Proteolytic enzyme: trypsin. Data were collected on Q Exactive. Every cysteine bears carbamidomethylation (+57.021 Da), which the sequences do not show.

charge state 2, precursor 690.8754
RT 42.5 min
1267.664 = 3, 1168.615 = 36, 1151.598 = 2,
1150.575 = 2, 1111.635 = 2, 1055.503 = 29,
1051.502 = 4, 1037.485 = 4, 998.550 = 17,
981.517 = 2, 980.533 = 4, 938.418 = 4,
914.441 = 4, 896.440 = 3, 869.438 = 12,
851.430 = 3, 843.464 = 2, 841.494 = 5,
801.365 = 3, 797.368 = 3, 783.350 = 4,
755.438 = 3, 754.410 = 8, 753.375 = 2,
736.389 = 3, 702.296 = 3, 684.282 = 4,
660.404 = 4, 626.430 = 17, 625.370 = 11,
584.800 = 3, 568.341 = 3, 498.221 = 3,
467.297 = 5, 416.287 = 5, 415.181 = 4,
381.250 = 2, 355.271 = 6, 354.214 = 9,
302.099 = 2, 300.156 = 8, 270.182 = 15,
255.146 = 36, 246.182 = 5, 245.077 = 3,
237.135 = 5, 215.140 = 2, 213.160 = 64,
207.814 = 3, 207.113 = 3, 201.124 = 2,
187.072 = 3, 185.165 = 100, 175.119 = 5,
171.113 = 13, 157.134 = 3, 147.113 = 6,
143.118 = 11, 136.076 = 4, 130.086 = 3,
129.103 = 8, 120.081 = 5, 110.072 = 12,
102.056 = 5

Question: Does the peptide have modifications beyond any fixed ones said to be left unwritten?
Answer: Negative.

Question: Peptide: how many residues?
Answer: It contains 13 residues.

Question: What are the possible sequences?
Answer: IVLGEDEGTLVHV
Confidence: 99%

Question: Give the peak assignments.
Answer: 102.06 is immonium E | 110.07 is immonium H | 143.12 is int(LG-CO) | 171.11 is int(LG) | 185.17 is a2 | 187.07 is int(GE) | 213.16 is b2 | 215.14 is int(TL) | 237.14 is y2-H2O | 245.08 is int(ED) | 255.15 is y2 | 300.16 is int(LGE) | 302.10 is int(GED) | 354.21 is y3 | 415.18 is int(LGED) | 467.30 is y4 | 568.34 is y5 | 584.80 is y11++ | 625.37 is y6 | 754.41 is y7 | 851.43 is y8-H2O | 869.44 is y8 | 896.44 is b9-H2O | 914.44 is b9 | 1037.49 is y10-H2O | 1055.50 is y10 | 1150.58 is y11-H2O | 1267.66 is y12
Likely interfering peptide: LVGLENEPLGIVK (2+), giving 147.11 is y1 | 246.18 is y2 | 270.18 is b3 | 416.29 is y4 | 998.55 is y9 | 1111.64 is y10